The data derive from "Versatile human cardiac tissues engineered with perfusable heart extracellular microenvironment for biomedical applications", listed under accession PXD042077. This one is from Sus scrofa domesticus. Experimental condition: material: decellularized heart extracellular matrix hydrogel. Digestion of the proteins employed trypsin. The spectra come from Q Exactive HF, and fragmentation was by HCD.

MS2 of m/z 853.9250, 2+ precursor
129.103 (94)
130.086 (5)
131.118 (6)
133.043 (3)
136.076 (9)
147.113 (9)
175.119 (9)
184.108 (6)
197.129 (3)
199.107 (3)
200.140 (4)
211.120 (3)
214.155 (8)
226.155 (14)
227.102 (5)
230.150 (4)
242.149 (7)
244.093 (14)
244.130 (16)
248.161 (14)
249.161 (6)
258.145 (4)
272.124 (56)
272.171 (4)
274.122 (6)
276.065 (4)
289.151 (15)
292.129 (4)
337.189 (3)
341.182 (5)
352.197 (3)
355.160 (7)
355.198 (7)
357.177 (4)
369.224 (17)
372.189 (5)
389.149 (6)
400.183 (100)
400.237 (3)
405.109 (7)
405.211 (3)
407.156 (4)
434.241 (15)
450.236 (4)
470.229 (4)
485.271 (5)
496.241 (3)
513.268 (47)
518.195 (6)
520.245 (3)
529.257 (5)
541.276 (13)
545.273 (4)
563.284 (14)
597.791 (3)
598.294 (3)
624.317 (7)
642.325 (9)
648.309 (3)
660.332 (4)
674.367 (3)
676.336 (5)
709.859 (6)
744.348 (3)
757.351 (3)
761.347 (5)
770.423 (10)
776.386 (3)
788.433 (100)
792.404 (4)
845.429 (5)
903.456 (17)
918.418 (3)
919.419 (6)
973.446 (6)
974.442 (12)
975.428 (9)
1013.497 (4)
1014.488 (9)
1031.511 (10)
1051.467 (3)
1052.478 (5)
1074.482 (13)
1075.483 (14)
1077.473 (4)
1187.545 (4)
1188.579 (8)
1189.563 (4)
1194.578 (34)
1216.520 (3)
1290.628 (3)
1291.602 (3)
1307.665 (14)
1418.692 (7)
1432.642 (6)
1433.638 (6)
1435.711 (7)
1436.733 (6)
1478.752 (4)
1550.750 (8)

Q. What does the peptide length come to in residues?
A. It contains 13 residues.

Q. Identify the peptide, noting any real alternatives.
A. [+57.0215]-VDQLYQDPKEWTK
Est. probability: 0.90
Other possibilities: n/a

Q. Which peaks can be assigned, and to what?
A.
* 147.113 = y1
* 248.161 = y2
* 434.241 = y3
* 563.284 = y4
* 788.433 = y6
* 903.456 = y7
* 1031.511 = y8
* 1194.578 = y9
* 597.791 = y9^2
* 1307.665 = y10
* 1435.711 = y11
* 1550.750 = y12
* 272.124 = b2
* 400.183 = b3
* 513.268 = b4
* 676.336 = b5
* 919.419 = b7
* 130.086 = y1-17
* 230.150 = y2-18
* 545.273 = y4-18
* 770.423 = y6-18
* 1013.497 = y8-18
* 1014.488 = y8-17
* 1290.628 = y10-17
* 1418.692 = y11-17
* 709.859 = y11-17^2
* 496.241 = b4-17
* 129.103 = a1
* 244.130 = a2
* 372.189 = a3
* 485.271 = a4
* 214.155 = internal QL-28
* 226.155 = internal PK
* 242.149 = internal QL
* 244.093 = internal DQ
* 258.145 = internal KE
* 292.129 = internal YQ
* 337.189 = internal PKE-18
* 341.182 = internal DPK
* 355.198 = internal PKE
* 357.177 = internal DQL
* 405.211 = internal QLY
* 407.156 = internal YQD
* 541.276 = internal PKEW
* 642.325 = internal PKEWT
* 136.076 = immonium Y
* 598.294 = y9^2 13C

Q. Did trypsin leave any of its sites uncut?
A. The missed-cleavage count is 1, with no cut after K9.

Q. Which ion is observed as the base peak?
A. m/z 400.183 is assigned as b3, that is, the first 3 residues (VDQ), charge 1+.

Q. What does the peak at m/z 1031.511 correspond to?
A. That peak, m/z 1031.511, is y8: the last 8 residues (QDPKEWTK), charge 1+.